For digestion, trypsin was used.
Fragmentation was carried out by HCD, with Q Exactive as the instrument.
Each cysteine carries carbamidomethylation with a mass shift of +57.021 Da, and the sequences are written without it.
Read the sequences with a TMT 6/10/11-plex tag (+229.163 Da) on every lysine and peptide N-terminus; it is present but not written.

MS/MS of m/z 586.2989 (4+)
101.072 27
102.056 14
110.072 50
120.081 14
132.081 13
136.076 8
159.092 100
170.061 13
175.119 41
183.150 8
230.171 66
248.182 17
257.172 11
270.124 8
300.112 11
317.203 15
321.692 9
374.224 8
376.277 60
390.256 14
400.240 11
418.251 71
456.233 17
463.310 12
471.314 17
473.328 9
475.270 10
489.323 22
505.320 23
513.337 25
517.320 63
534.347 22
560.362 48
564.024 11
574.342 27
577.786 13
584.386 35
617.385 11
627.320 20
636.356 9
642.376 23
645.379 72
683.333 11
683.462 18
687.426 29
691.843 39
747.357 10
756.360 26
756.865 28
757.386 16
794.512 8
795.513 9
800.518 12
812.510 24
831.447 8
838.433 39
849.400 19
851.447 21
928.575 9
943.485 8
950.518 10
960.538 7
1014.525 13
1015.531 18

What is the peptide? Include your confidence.
STVQWEEVCRPWVSGHR
Conf.: firm
Other contenders: none in contention

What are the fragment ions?
imm(Q) 101.072; imm(E) 102.056; imm(H) 110.072; imm(W) 159.092; y1+ 175.119; whole tag 230.171; b1+ 317.203; a2+ 390.256; b2-H2O+ 400.240; b2+ 418.251; y4+ 456.233; a3+ 489.323; b3+ 517.320; y9++ 577.786; a4+ 617.385; y10++ 627.320; b4+ 645.379; y11-NH3++ 683.333; y11++ 691.843; y12-H2O++ 747.357; y12++ 756.360; y12++ 13C 756.865; y7+ 838.433; y13++ 849.400

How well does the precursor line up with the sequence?
The calculated m/z is 586.2970, so the error is +3.2 ppm.

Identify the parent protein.
Coagulation factor XIII A chain (F13A1, P00488), residues 688 to 704.

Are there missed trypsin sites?
There are none.

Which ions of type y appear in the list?
y1, y4, y7, y9, y10, y11, y12 and y13.